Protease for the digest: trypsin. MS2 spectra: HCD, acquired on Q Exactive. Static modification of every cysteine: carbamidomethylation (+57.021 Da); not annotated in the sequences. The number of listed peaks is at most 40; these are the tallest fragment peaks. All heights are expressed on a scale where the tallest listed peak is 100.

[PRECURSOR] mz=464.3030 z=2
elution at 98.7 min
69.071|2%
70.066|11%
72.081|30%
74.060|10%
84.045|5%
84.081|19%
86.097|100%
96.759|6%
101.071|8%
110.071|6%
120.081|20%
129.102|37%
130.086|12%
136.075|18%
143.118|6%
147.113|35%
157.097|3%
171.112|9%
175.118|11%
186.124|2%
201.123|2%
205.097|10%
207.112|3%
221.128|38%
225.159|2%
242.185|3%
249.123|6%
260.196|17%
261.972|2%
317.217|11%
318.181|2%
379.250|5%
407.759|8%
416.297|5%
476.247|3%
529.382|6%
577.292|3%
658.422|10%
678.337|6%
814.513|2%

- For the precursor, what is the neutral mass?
  With 1.00728 as the proton mass, (m/z − 1.00728) × 2 = 926.591 Da.

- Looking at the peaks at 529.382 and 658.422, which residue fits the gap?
  The separation is 129.040, consistent with glutamate (E) at residue mass 129.043.

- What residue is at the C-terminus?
  Lysine [K].

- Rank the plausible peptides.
  - IGVEIIRK (95%)

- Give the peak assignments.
  147.113 y1, 416.297 y3, 529.382 y4, 658.422 y5, 379.250 y6++, 814.513 y7, 407.759 y7++, 171.112 b2, 129.102 y1-H2O, 130.086 y1-NH3, 143.118 a2, 242.185 a3, 157.097 internal GV, 72.081 imm V, 84.045 imm E-H2O, 84.081 imm K-NH3, 86.097 imm L/I

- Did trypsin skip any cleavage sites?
  Missed cleavages: 1; C-terminal to R7.

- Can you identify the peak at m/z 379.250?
  That's y6++ at m/z 379.250, in other words the last 6 residues (VEIIRK), charge 2+.

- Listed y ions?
  y1, y3, y4, y5, y6 and y7.